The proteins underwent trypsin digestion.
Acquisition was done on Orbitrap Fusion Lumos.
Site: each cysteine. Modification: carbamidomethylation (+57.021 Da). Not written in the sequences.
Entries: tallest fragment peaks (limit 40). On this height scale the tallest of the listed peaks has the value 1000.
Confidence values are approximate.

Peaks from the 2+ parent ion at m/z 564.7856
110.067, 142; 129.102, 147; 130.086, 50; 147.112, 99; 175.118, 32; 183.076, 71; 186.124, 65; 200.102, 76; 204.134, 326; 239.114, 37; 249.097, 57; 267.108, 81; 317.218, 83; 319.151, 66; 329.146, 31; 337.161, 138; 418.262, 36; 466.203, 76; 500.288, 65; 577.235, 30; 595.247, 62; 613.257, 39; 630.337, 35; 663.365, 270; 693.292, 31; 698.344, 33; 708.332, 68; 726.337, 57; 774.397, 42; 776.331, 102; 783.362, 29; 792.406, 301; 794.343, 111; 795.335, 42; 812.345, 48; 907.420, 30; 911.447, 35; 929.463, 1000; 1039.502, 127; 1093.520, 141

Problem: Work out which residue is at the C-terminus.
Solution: K, that is, lysine.

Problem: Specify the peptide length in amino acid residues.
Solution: Residue count: 11.

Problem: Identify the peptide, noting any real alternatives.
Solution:
#1 AQHEGSTTIGK	99%

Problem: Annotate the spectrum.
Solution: y1 at 147.11 | y2 at 204.13 | y3 at 317.22 | y4 at 418.26 | y7 at 663.37 | y8 at 792.41 | y9 at 929.46 | b2 at 200.10 | b3 at 337.16 | b4 at 466.20 | b8 at 812.35 | y1-H2O at 129.10 | y1-NH3 at 130.09 | y2-H2O at 186.12 | y8-H2O at 774.40 | b2-NH3 at 183.08 | b3-H2O at 319.15 | b7-H2O at 693.29 | b8-H2O at 794.34 | b9-H2O at 907.42 | int(HE-CO) at 239.11 | int(HE-H2O) at 249.10 | int(HE) at 267.11

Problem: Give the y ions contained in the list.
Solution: y1, y2, y3, y4, y7, y8 and y9.

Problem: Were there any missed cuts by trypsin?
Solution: It has none.